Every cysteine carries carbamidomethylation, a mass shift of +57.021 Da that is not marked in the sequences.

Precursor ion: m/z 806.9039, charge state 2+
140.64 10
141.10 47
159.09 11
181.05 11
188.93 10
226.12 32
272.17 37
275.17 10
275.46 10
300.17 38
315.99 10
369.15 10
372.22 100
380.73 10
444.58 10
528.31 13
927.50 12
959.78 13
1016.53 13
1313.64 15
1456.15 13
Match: LWEEQGENVGVPQK (very likely, 90%)
Modified residues: none | Molecular formula: C71H109N19O24 | Monoisotopic mass: 1611.7893 Da | Mass error: +2.5 ppm | Backbone bonds with an ion: 5 of 13
Matched peaks: 159.09 is Imm-W, 226.12 is internal PQ, 272.17 is a2, 275.17 is y2, 300.17 is b2, 372.22 is y3, 528.31 is y5, 927.50 is y9, 1313.64 is y12

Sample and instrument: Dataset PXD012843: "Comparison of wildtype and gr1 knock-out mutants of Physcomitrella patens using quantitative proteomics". Species: Physcomitrium patens. Experimental condition: material: protonema; treatment: high light; time: 1 h; mixed genotypes: wild type background (plastid roGFP2 sensor line) and gr1 knockout. enzyme=trypsin. The fragmentation method was HCD, and the measurements were made on Q Exactive.